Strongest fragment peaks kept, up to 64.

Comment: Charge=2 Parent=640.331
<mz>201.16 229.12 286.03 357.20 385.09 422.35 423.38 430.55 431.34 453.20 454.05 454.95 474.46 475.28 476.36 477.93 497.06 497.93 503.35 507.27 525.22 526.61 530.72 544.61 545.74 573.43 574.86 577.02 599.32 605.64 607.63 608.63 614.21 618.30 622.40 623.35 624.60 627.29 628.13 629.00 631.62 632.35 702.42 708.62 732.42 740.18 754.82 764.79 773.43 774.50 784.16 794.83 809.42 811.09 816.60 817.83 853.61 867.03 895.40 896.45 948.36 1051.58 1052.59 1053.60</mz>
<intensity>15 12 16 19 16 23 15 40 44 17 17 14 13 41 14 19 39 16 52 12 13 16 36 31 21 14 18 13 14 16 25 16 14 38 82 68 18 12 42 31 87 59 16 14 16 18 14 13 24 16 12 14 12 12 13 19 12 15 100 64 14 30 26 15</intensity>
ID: DIGVSTEAFVNK (confidence 99%)
Mods: none | Explained intensity: 26% | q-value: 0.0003 | Protein: Phosphoinositide phospholipase C (KP509_05G054300, A0A8T2UNS7) | Organism: Ceratopteris richardii | Observed mass: 1278.647 Da
Ion assignments:
ion	m/z
a2	201.16
b2	229.12
b3	286.03
a4	357.20
b4	385.09
y4	507.27
b6	573.43
precursor-H2O++	631.62
b7	702.42
b8	773.43
y8	895.40
y8 isotope	896.45
y10	1051.58

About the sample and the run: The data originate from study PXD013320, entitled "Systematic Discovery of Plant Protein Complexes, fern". Organism(s): Ceratopteris richardii. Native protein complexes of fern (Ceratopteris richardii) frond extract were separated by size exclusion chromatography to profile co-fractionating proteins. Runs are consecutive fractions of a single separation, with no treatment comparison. Sample details: run type: fraction series; material: frond extract; extract: native extract, size exclusion chromatography. The digest was prepared with trypsin. Instrument used: Orbitrap Fusion. Low-resolution MS/MS; allow 0.5 m/z on fragment masses.